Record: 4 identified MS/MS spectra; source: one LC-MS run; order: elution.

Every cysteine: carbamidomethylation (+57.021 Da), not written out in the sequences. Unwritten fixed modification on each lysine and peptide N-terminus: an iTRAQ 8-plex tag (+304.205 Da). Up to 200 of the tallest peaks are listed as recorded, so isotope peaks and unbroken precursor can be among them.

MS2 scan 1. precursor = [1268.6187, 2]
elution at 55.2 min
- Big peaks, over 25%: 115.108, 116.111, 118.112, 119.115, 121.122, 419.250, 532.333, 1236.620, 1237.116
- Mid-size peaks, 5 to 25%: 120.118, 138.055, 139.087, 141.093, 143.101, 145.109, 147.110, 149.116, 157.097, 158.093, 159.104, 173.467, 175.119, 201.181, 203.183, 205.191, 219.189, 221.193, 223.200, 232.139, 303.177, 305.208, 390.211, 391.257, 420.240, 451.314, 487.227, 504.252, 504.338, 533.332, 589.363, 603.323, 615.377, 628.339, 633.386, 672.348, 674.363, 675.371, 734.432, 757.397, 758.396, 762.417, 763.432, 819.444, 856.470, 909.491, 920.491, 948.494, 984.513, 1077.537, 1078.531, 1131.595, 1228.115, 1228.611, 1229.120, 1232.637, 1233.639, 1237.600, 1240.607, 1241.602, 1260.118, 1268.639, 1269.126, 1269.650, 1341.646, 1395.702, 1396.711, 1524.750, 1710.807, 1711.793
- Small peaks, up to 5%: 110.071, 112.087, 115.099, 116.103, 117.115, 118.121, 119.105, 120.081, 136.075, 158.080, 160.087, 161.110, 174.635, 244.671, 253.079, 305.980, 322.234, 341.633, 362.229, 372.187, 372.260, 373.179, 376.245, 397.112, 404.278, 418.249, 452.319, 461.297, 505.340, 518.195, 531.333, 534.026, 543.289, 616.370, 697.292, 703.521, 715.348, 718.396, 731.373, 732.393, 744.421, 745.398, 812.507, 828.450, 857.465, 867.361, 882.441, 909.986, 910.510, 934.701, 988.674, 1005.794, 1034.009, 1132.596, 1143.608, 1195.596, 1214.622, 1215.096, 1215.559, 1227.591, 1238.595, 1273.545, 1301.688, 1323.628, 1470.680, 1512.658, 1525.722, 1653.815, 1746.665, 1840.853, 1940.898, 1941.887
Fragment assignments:
112.087 → imm(R-NH3)
115.108 → reporter
116.103 → reporter
116.111 → reporter
117.115 → reporter
118.112 → reporter
118.121 → reporter
119.105 → reporter
119.115 → reporter
120.118 → reporter
121.122 → reporter
136.075 → imm(Y)
158.093 → y1-NH3
175.119 → y1
232.139 → y2
303.177 → y3
372.187 → int(AVNS)
373.179 → y4-NH3
390.211 → y4
391.257 → a1
419.250 → b1
487.227 → y5-NH3
504.252 → y5
504.338 → a2
505.340 → a2 iso1
532.333 → b2
533.332 → b2 iso1
603.323 → y6
615.377 → b3-H2O
616.370 → b3-NH3
633.386 → b3
674.363 → y7
675.371 → y7 iso1
734.432 → a4
744.421 → b4-H2O
745.398 → b4-NH3
757.397 → y8-CH4SO
758.396 → y8-CH4SO iso1
762.417 → b4
819.444 → b5
948.494 → b6
1077.537 → b7
1131.595 → y11-CH4SO
1132.596 → y11-CH4SO iso1
1195.596 → y11
1232.637 → y12-CH4SO
1233.639 → y12-CH4SO iso1
1236.620 → precursor-CH4SO²⁺
1237.116 → precursor-CH4SO²⁺ iso1
1240.607 → b8
1241.602 → b8 iso1
1260.118 → precursor-NH3²⁺
1323.628 → b9-H2O
1341.646 → b9
1395.702 → y13-CH4SO
1396.711 → y13-CH4SO iso1
1470.680 → b10-H2O
1524.750 → y14-CH4SO
1710.807 → y16-CH4SO
1940.898 → y18-CH4SO
1941.887 → y18-CH4SO iso1
Match: NLTEGEEYTFQVM(ox)AVNSAGR
Certainty: 99%
Monoisotopic mass: 2535.2218 Da
Mass error: +0.4 ppm
Share of listed intensity explained: 64%
Cleavages seen: 16 of 19
Order taken from the database: F10-M13

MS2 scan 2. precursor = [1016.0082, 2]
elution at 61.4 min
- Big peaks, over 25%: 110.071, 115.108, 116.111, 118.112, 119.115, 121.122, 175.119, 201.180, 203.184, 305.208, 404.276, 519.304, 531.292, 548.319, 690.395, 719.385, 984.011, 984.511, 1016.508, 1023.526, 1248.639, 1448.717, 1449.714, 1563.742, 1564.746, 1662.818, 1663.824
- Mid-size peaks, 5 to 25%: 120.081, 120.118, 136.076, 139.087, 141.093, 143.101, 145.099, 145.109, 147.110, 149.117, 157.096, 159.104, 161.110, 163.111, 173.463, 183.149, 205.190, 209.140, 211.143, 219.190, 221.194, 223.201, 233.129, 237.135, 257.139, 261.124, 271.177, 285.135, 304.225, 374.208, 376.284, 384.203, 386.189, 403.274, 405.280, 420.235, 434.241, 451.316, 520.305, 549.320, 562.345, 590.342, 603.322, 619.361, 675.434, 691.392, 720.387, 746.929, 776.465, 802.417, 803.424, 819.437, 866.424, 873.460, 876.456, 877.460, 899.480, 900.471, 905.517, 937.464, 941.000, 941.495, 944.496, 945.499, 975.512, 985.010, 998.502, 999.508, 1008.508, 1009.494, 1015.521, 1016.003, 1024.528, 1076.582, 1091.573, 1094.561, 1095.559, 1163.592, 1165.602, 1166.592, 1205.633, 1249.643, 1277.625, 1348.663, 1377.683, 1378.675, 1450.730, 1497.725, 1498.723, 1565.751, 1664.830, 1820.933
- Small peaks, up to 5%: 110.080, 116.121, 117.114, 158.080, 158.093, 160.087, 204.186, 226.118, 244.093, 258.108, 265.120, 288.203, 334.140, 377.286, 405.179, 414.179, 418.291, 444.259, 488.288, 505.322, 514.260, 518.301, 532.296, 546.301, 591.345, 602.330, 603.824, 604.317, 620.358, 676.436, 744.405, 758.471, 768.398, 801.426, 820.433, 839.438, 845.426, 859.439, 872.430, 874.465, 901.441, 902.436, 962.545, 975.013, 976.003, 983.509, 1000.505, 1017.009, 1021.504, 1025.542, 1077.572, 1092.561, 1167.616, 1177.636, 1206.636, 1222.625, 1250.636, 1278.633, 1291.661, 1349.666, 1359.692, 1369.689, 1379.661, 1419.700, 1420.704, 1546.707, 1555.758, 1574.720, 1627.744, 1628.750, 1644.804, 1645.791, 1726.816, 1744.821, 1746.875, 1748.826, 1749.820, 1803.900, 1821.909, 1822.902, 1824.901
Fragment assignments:
115.108 → reporter
116.111 → reporter
116.121 → reporter
117.114 → reporter
118.112 → reporter
119.115 → reporter
120.118 → reporter
121.122 → reporter
136.076 → imm(Y)
158.093 → y1-NH3
175.119 → y1
258.108 → int(GEA)
271.177 → y2-NH3
288.203 → y2
334.140 → int(FGE)
374.208 → int(PYL)
376.284 → a1
377.286 → a1 iso1
404.276 → b1
405.179 → int(AFGE)
405.280 → b1 iso1
434.241 → y3-NH3
519.304 → b2
520.305 → b2 iso1
531.292 → y4-NH3
532.296 → y4-NH3 iso1
548.319 → y4
549.320 → y4 iso1
562.345 → a3
590.342 → b3
591.345 → b3 iso1
602.330 → y5-NH3
619.361 → y5
690.395 → y6
691.392 → a4
719.385 → b4
720.387 → b4 iso1
801.426 → y7-H2O
802.417 → y7-NH3
803.424 → y7-NH3 iso1
819.437 → y7
820.433 → y7 iso1
859.439 → y8-NH3
866.424 → b5
873.460 → b6-CH4SO
874.465 → b6-CH4SO iso1
876.456 → y8
877.460 → y8 iso1
937.464 → b6
944.496 → b7-CH4SO
945.499 → b7-CH4SO iso1
984.011 → precursor-CH4SO²⁺
984.511 → precursor-CH4SO²⁺ iso1
985.010 → precursor-CH4SO²⁺ iso2
1008.508 → b7
1023.526 → y9
1024.528 → y9 iso1
1091.573 → b8-CH4SO
1094.561 → y10
1095.559 → y10 iso1
1165.602 → y11
1248.639 → y12-CH4SO
1249.643 → y12-CH4SO iso1
1250.636 → y12-CH4SO iso2
1277.625 → b10-CH4SO
1278.633 → b10-CH4SO iso1
1348.663 → b11-CH4SO
1349.666 → b11-CH4SO iso1
1377.683 → y13-CH4SO
1378.675 → y13-CH4SO iso1
1419.700 → b12-CH4SO
1420.704 → b12-CH4SO iso1
1448.717 → y14-CH4SO
1449.714 → y14-CH4SO iso1
1450.730 → y14-CH4SO iso2
1563.742 → y15-CH4SO
1564.746 → y15-CH4SO iso1
1565.751 → y15-CH4SO iso2
1627.744 → y15
1628.750 → y15 iso1
Match: VDAEM(ox)AAFGEAAPYLR
Certainty: 99%
Monoisotopic mass: 2030.0086 Da
Mass error: -3.3 ppm
Share of listed intensity explained: 63%
Cleavages seen: 14 of 15
Order taken from the database: P13-Y14

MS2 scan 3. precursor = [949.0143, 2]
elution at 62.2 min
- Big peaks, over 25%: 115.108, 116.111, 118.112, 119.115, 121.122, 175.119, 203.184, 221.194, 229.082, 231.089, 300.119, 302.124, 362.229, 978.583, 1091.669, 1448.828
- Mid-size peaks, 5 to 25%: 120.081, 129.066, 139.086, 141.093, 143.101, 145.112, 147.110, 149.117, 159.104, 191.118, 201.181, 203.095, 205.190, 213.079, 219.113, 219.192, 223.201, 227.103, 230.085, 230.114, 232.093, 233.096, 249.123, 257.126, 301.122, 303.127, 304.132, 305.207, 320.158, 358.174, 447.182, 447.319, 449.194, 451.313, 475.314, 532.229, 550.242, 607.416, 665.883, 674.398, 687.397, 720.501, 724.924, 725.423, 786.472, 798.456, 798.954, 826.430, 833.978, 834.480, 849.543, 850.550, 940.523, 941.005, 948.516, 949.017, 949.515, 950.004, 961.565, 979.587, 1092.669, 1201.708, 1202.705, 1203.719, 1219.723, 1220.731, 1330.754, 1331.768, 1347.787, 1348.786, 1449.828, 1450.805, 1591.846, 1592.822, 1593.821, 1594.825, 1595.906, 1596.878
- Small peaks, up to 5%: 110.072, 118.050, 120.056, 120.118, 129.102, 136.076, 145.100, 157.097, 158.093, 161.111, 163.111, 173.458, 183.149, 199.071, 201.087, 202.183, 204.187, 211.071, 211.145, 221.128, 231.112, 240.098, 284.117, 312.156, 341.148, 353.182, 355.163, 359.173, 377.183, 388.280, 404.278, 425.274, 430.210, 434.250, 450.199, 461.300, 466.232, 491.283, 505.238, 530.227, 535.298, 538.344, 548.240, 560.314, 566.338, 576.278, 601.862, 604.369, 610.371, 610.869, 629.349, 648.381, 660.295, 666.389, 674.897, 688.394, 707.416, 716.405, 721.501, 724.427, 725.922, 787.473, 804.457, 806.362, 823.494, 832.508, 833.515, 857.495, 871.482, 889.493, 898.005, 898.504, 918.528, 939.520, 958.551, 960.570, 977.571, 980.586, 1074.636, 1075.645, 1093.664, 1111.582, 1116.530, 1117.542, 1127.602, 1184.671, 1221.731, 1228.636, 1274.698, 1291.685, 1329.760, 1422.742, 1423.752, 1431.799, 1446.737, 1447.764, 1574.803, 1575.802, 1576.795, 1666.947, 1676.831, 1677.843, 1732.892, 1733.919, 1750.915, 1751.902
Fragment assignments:
115.108 → reporter
116.111 → reporter
118.112 → reporter
119.115 → reporter
120.118 → reporter
121.122 → reporter
362.229 → b1
447.319 → a2
451.313 → y1
475.314 → b2
566.338 → y2
687.397 → b4
688.394 → b4 iso1
786.472 → b5
787.473 → b5 iso1
826.430 → y4
857.495 → b6
939.520 → y5
940.523 → precursor-NH3²⁺
958.551 → b7
1111.582 → y7
1184.671 → b9-H2O
1422.742 → y10
1423.752 → y10 iso1
1446.737 → b11
Match: GLPDVATIMEDK
Certainty: 90%
Monoisotopic mass: 1896.0488 Da
Mass error: -18.3 ppm
Share of listed intensity explained: 24%
Cleavages seen: 9 of 11
Order taken from the database: P3-D4, M9-E10

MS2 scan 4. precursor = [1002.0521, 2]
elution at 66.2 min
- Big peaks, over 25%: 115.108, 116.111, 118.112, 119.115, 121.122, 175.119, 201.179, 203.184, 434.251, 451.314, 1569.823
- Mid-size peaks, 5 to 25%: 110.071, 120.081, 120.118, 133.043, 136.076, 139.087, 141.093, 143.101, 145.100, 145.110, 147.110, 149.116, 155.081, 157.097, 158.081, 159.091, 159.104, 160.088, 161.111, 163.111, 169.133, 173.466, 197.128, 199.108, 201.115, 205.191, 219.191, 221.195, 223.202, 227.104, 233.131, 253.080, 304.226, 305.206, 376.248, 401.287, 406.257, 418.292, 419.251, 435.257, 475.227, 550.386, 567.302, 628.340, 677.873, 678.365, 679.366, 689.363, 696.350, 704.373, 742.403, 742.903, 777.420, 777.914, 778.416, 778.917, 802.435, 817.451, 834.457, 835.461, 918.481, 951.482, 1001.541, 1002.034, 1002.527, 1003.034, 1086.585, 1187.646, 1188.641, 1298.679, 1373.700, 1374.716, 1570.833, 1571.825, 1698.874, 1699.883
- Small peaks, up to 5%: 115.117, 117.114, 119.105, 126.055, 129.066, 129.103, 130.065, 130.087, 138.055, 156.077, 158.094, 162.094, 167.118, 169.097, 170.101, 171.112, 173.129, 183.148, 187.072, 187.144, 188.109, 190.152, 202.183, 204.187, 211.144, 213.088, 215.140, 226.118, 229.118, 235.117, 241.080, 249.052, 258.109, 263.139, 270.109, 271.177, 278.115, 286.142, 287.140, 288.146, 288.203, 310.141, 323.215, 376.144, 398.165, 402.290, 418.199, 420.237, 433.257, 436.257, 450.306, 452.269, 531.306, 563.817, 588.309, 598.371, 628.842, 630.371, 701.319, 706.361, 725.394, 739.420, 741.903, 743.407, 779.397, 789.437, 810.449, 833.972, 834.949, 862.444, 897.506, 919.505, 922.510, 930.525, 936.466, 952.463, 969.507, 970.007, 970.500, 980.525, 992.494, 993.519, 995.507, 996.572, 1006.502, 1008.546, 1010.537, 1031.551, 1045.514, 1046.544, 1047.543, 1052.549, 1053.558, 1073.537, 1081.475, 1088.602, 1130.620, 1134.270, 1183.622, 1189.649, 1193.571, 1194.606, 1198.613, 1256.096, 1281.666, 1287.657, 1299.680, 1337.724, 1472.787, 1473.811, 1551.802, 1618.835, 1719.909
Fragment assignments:
115.108 → reporter
115.117 → reporter
116.111 → reporter
117.114 → reporter
118.112 → reporter
119.105 → reporter
119.115 → reporter
120.118 → reporter
121.122 → reporter
158.094 → y1-NH3
175.119 → y1
258.109 → int(GEA)
271.177 → y2-NH3
288.203 → y2
401.287 → y3
402.290 → y3 iso1
406.257 → a1
434.251 → b1
435.257 → b1 iso1
436.257 → b1 iso2
531.306 → b2
630.371 → b3
704.373 → y6
817.451 → y7
930.525 → y8
993.519 → precursor-NH3²⁺
1002.034 → precursor²⁺
1002.527 → precursor²⁺ iso1
1003.034 → precursor²⁺ iso2
1073.537 → b8
1130.620 → y10
1187.646 → y11
1188.641 → y11 iso1
1189.649 → y11 iso2
1298.679 → y12-H2O
1299.680 → y12-H2O iso1
1373.700 → y13
1472.787 → y14
1551.802 → y15-H2O
1569.823 → y15
1570.833 → y15 iso1
1571.825 → y15 iso2
Match: EPVGEGEALLGMDLLR
Certainty: 90%
Monoisotopic mass: 2002.0712 Da
Mass error: +9.2 ppm
Share of listed intensity explained: 43%
Cleavages seen: 11 of 15
Order taken from the database: G4-E5, E7-A8, G11-D13

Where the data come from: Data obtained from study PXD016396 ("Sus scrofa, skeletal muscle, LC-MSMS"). Species of origin: Sus scrofa domesticus. Experimental condition: run type: fraction series; strain: Duroc x Landrace x Large White crossbred; material: longissimus dorsi skeletal muscle; multiplexed diets: control (1.31% lysine), lysine deficiency (0.83% lysine), lysine rescue, pooled reference; fraction: 12. Proteolytic enzyme: trypsin. Instrument and fragmentation method: Orbitrap Fusion, HCD.